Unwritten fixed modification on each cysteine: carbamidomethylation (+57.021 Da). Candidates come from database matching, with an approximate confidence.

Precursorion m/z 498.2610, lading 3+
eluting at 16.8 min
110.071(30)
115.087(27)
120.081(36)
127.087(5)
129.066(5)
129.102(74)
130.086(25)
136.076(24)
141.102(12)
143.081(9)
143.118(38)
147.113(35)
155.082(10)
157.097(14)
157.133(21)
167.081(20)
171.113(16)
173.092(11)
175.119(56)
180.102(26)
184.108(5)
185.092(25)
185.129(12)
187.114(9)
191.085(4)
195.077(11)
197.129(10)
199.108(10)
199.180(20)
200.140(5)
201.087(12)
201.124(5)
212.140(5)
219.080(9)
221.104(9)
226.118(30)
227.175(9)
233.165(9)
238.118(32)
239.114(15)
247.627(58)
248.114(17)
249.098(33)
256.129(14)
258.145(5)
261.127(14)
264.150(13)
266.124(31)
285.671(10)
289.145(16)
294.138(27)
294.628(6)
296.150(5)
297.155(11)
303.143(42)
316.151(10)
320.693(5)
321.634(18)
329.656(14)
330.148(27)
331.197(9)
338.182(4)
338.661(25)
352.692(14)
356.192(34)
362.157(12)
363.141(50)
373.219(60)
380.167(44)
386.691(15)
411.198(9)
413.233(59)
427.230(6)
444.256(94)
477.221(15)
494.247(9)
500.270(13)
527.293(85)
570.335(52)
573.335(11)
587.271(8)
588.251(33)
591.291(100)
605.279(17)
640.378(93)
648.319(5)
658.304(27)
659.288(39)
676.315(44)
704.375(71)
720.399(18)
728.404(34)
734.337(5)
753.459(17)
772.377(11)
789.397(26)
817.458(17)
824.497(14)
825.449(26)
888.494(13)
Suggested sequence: QHNPQAIIM[Oxidation]APTR
How sure: confident, 99%
Modified residues: oxidation on M9 | Monoisotopic mass: 1491.7616 Da | Error: -0.3 ppm | Intensity explained: 64% | Protein: ATP-dependent RNA helicase DeaD (deaD, B6ER63) | Position in protein: 72-84 | Taxon: Aliivibrio salmonicida
Explained peaks:
y(5) 591.291
y(4) 444.256
y(6)-CH4SO 640.378
y(5)-CH4SO 527.293
y(6) 704.375
y(3) 373.219
y(1) 175.119
b(3)-NH3 363.141
b(3) 380.167
b(6) 676.315
b(5) 2+ 303.143
b(6)-NH3 659.288
y(3)-NH3 356.192
b(2)-NH3 249.098
b(5)-NH3 588.251
b(2) 266.124
Imm-H 110.071
internal PQ 226.118
b(6)-H2O 658.304
b(6)-NH3 2+ 330.148
b(5)-H2O 2+ 294.138
b(7) 789.397
b(6) 2+ 338.661
internal AI-CO 157.133
internal II-CO 199.180
b(5) 605.279
y(7) 817.458
b(2)-H2O 248.114
y(7)-CH4SO 753.459
internal PT-CO 171.113
b(4) 2+ 239.114
b(7)-NH3 2+ 386.691
b(4) 477.221
y(6) 2+ 352.692
b(6)-H2O 2+ 329.656
y(8)-CH4SO 824.497
internal IM[Oxidation] 261.127
y(9)-NH3 2+ 500.270
y(5)-CH4SO 2+ 264.150
y(8) 888.494
internal AI 185.129
b(3)-H2O 362.157
b(7)-NH3 772.377
internal PQA 297.155
internal PT 199.108
internal II 227.175
y(3) 2+ 187.114
internal NPQA 411.198
internal M[Oxidation]A 219.080
b(5)-H2O 587.271
y(4)-NH3 427.230
b(5)-NH3 2+ 294.628
y(5) 2+ 296.150
y(6)-CH4SO 2+ 320.693
a(6) 648.319
internal M[Oxidation]A-CO 191.085

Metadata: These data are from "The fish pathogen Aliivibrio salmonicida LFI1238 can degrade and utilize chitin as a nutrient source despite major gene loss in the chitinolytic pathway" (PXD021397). The origin of the sample is Aliivibrio salmonicida LFI1238. Recorded for this sample: strain: LFI1238; medium: minimal medium with 1% beta-chitin as sole carbon source; time: mid-exponential phase. The peptides result from digestion with trypsin. Instrument = Q Exactive; fragmentation = HCD.